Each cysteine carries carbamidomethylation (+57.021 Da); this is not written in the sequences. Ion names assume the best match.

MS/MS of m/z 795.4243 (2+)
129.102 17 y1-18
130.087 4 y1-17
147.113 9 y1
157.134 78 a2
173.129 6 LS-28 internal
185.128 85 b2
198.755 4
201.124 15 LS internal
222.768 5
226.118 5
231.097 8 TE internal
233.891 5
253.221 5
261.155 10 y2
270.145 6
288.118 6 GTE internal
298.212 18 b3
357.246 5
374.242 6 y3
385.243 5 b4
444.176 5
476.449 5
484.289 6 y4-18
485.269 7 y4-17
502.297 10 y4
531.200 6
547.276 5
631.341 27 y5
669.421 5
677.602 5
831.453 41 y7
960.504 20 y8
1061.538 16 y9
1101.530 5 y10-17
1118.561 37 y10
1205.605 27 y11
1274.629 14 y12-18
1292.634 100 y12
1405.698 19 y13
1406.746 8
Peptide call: AILSSGTESIEQLNK, very high
Chemical formula: C67H116N18O26; Precursor error: +2.0 ppm; Share of listed intensity explained: 89%; Bonds covered: 12 of 14; From protein: Uncharacterized protein LOC113497314 isoform X1 (LOC113497314, A0A7E5VWB1); Position in protein: 119-133; Neutral mass: 1588.834 Da

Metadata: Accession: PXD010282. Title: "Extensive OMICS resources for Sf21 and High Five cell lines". Species listed for the study: Spodoptera frugiperda and Trichoplusia ni. Conditions of this sample: strain: High Five; material: cells; extract: tryptic peptides, high pH reversed-phase prefractionated; method: MaxQuant Andromeda peak list, HCD FTMS. The sample was digested using trypsin. Fragment peaks have been charge-reduced to 1+ wherever their charge could be determined.